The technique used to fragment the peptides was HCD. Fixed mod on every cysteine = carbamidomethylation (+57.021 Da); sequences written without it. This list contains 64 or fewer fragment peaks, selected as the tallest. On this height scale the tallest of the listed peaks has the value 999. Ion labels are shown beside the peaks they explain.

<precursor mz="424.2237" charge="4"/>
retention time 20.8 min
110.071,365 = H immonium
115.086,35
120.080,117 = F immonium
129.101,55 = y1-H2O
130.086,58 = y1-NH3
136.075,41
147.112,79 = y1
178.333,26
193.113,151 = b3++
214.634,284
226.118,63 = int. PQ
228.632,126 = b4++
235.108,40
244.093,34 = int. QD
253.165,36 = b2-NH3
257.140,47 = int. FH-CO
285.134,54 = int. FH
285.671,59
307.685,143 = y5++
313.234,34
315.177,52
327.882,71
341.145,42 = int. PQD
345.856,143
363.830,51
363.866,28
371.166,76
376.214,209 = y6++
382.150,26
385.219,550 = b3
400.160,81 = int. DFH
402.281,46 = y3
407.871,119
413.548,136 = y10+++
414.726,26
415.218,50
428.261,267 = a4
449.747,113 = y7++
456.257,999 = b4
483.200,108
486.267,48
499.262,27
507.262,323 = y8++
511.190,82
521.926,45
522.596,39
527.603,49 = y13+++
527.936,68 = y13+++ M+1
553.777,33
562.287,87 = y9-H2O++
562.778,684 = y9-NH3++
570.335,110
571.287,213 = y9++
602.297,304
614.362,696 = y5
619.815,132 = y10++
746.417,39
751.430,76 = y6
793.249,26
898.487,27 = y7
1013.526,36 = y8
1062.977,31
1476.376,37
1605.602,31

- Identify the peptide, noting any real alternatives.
  IRDAPQDFHPDRVK [99%]

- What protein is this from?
  Filamin-A (FLNA, P21333), residues 663 to 676.

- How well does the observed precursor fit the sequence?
  Compared with the calculated m/z (424.2247), the error amounts to -2.3 ppm.

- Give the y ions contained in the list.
  y1, y3, y5, y6, y7, y8, y9, y10 and y13.